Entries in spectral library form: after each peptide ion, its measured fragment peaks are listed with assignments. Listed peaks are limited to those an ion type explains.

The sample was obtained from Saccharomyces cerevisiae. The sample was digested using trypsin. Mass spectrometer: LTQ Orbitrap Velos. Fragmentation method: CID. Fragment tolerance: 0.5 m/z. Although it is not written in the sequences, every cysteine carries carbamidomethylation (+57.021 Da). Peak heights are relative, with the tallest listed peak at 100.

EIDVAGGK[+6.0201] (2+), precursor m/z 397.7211
210.24 (8) (y2)
225.18 (9) (b2-H2O)
243.39 (11) (b2)
267.30 (51) (y3)
338.32 (100) (y4)
340.33 (13) (b3-H2O)
437.33 (5) (y5)
439.33 (53) (b4-H2O)
440.31 (5) (b4-H2O isotope)
510.30 (16) (b5-H2O)
552.28 (15) (y6)
Match confidence: firm

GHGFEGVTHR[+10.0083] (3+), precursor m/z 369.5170
120.09 (6) (imm. F)
177.15 (8) (b2-H2O)
185.11 (24) (y1)
195.14 (48) (b2)
290.33 (14) (y5^2)
322.26 (29) (y2)
405.37 (6) (y3-H2O)
423.32 (100) (y3)
424.31 (12) (y3 isotope)
428.25 (5) (y7^2)
456.87 (41) (y8^2)
528.30 (7) (b5)
579.42 (13) (y5)
585.26 (30) (b6)
586.30 (8) (b6 isotope)
Match confidence: firm